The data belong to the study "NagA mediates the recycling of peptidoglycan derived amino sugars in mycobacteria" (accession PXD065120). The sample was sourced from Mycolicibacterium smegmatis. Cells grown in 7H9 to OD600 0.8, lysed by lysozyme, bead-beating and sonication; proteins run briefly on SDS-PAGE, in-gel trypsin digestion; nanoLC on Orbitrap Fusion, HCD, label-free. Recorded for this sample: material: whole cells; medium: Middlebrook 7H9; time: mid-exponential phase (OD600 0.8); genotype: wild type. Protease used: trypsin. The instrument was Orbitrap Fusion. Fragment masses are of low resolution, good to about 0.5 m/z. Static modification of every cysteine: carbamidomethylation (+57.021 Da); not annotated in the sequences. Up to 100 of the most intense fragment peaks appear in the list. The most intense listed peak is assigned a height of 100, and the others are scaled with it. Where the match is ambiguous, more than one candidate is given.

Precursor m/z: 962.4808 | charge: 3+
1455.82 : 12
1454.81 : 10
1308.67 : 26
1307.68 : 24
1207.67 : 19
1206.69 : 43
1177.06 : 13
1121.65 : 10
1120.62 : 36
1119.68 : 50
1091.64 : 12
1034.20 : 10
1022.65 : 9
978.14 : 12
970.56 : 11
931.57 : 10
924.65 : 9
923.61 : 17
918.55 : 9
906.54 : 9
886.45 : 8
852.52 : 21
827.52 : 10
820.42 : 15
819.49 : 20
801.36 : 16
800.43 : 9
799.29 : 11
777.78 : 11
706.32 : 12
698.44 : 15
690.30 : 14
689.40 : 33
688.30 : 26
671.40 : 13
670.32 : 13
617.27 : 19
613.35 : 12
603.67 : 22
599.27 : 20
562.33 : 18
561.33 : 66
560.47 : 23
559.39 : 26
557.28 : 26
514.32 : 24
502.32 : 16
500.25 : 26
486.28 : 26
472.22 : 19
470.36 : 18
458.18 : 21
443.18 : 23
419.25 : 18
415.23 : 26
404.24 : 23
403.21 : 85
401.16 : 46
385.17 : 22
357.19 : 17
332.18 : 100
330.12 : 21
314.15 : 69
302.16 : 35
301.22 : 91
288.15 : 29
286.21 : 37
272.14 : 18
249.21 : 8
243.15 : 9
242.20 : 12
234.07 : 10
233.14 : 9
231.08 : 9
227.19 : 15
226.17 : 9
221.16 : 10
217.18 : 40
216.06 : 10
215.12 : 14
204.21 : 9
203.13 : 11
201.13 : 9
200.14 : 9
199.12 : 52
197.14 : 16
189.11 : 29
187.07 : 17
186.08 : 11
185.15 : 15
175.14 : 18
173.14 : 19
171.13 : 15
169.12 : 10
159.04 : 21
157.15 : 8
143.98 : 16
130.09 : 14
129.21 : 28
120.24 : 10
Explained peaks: 204.21 (y2); 301.22 (y3); 561.33 (y5); 689.40 (y6); 852.52 (y7); 1022.65 (y9); 1119.68 (y10); 1206.69 (y11); 1307.68 (y12); 1454.81 (y13); 777.78 (y14^2+); 1034.20 (y19^2+); 217.18 (b2); 332.18 (b3); 403.21 (b4); 706.32 (b7); 819.49 (b8); 906.54 (y8-17); 199.12 (b2-18); 314.15 (b3-18); 385.17 (b4-18); 688.30 (b7-18); 801.36 (b8-18); 189.11 (a2); 617.27 (b6-18 or b12^2+); 923.61 (y8 or b18-18^2+); 120.24 (immonium F); 404.24 (b4 M+1); 562.33 (y5 M+1); 690.30 (y6 M+1); 1120.62 (y10 M+1); 1207.67 (y11 M+1)
Possible identities:
* DTDAMTALLADDVVFTSPVAYKPYPGK | 99%
Mods: none
Matched intensity: 47%
Bond coverage: 16 of 26
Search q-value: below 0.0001
From protein: NADH:flavin oxidoreductase/nadh oxidase (MSMEI_6426, I7GB82)
Protein positions: 12-38
Measured neutral mass: 2884.421 Da
Order not fixed by the main ion series: D1-T2, M5-A7, L9-V13, V19-A20, P23-Y24, G26-K27